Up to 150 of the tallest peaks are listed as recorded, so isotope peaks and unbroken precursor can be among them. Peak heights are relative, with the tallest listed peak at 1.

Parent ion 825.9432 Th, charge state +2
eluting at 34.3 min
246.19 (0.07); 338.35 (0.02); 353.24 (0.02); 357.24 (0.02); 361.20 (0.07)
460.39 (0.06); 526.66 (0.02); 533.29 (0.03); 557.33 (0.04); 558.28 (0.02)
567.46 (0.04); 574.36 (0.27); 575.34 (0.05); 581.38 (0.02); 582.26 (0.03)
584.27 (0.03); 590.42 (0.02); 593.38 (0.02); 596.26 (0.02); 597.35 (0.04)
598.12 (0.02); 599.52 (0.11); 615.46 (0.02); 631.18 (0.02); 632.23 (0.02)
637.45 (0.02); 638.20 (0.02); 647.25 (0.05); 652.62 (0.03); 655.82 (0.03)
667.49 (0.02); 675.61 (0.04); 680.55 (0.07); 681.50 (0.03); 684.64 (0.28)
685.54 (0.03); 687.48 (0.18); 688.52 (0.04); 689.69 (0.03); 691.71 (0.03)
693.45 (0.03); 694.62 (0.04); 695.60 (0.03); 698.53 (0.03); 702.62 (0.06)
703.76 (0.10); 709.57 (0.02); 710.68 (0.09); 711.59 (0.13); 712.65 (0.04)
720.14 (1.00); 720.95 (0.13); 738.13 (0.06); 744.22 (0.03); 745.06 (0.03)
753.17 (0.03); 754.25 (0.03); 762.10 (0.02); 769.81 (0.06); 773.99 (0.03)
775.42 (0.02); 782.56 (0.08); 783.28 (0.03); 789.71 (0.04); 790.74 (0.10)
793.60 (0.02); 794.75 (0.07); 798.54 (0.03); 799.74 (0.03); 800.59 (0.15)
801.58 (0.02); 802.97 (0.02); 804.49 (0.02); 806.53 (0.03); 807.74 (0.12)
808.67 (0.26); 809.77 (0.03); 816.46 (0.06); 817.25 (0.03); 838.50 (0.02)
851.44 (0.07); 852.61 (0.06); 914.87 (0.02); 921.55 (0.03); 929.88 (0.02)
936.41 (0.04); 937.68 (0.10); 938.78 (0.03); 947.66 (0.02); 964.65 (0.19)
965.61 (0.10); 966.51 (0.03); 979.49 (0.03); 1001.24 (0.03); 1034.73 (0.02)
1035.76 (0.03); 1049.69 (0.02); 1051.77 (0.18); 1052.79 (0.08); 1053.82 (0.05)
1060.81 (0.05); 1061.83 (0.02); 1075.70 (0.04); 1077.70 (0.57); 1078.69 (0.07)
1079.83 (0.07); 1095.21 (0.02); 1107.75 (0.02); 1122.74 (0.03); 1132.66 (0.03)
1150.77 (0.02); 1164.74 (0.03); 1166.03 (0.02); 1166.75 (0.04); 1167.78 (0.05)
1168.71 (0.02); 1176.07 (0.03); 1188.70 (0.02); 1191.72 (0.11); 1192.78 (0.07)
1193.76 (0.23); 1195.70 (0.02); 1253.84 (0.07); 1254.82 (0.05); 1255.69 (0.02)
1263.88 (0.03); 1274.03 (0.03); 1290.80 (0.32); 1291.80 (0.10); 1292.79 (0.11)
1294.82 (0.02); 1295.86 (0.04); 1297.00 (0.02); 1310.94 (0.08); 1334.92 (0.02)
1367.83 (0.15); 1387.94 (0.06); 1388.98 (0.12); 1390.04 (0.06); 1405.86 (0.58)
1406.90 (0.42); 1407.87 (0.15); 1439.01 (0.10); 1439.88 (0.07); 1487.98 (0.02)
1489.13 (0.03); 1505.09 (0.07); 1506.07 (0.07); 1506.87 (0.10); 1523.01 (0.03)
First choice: LVAGGSDNHLINVDVK
Probability: 0.99
PTMs: none
Formula: C71H119N21O24
Calculated mass: 1649.8737 Da
Precursor error: -1.1 ppm
Bond coverage: 13 of 15
Precursor neutral mass: 1649.872 Da
Fragment annotation: y4 at 460.39; y5 at 574.36; y6 at 687.48; y7 at 800.59; y8 at 937.68; y9 at 1051.77; y10 at 1166.75; y11 at 1253.84; y12 at 1310.94; y13 at 1367.83; y13++ at 684.64; y14 at 1439.01; y14++ at 720.14; b9 at 851.44; b10 at 964.65; b11 at 1077.70; b12 at 1191.72; b13 at 1290.80; b14 at 1405.86; b14++ at 703.76; y7-H2O at 782.56; y9-NH3 at 1034.73; y12-H2O at 1292.79; b10-NH3 at 947.66; y5 13C at 575.34; y6 13C at 688.52; y7 13C at 801.58; y8 13C at 938.78; b10 13C at 965.61; y9 13C at 1052.79; b11 13C at 1078.69; b12 13C at 1192.78; y11 13C at 1254.82; b13 13C at 1291.80; b14 13C at 1406.90; y14 13C at 1439.88

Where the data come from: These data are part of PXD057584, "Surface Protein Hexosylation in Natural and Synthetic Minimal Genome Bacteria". Species in the dataset: Mycoplasmoides genitalium G37 and Mycoplasma mycoides subsp. capri str. GM12. Sample details: strain: JCVI-Syn3A; material: membrane-enriched cell fraction; genotype: synthetic minimal genome; medium: SP4 medium with 3 mg/mL maltose; time: stationary phase; extract: trypsin/Lys-C digest, C18 cleanup. The digestion used trypsin. Recorded on LTQ Orbitrap Velos Pro. Fragment tolerance: 0.5 m/z.